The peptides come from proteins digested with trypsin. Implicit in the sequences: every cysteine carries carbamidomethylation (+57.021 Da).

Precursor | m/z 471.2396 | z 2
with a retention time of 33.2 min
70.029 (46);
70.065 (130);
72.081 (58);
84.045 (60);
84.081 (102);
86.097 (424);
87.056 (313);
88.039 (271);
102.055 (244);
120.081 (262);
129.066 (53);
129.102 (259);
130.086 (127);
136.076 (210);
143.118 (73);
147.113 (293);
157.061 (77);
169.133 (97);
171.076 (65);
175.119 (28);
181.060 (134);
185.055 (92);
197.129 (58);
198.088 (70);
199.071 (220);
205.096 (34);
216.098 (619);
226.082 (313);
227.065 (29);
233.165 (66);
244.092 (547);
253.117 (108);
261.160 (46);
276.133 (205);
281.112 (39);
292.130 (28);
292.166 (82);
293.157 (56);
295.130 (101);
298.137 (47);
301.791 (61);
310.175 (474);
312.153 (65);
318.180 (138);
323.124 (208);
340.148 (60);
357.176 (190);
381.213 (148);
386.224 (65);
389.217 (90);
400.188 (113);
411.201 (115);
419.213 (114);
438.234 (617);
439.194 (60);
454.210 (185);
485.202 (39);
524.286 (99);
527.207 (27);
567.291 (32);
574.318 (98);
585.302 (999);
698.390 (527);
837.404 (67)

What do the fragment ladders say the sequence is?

Precursor at m/z 471.2396 and 2+, hence neutral mass 940.465 Da.

Take water plus a proton (19.018) as the start and read the y series from the C-terminus:
y1 147.113: +128.095 = K
y2 310.175: +163.062 = Y
y3 381.213: +71.038 = A
y4 438.234: +57.021 = G
y5 585.302: +147.068 = F
y6 698.390: +113.088 = L/I
Last y ion to MH+: 243.08 = a gap that fits D + Q, or E + N, or G + W (order open)

b ions, from the N-terminus, starting at a proton (1.007):
b2 244.092: +243.085 = a gap that fits D + Q, or E + N, or G + W (order open)
b3 357.176: +113.084 = L/I

Partial sequence: {243.085}LFGAYK. Any L could be I.

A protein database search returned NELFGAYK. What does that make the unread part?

NE weighs 243.086, for the gap of 243.085.
Total: 940.465 Da calculated, 940.465 Da from the precursor.

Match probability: 0.99
What each peak is: 147.113 is y1, 310.175 is y2, 381.213 is y3, 438.234 is y4, 585.302 is y5, 293.157 is y5^2, 698.390 is y6, 244.092 is b2, 357.176 is b3, 129.102 is y1-18, 130.086 is y1-17, 292.166 is y2-18, 226.082 is b2-18, 227.065 is b2-17, 340.148 is b3-17, 87.056 is a1, 216.098 is a2, 129.066 is GA internal, 205.096 is FG internal, 233.165 is LF-28 internal, 261.160 is LF internal, 276.133 is FGA internal, 292.130 is GAY internal, 318.180 is LFG internal, 389.217 is LFGA internal, 439.194 is FGAY internal, 84.045 is immonium E-18, 84.081 is immonium K-17, 86.097 is immonium L/I, 102.055 is immonium E, 120.081 is immonium F, 136.076 is immonium Y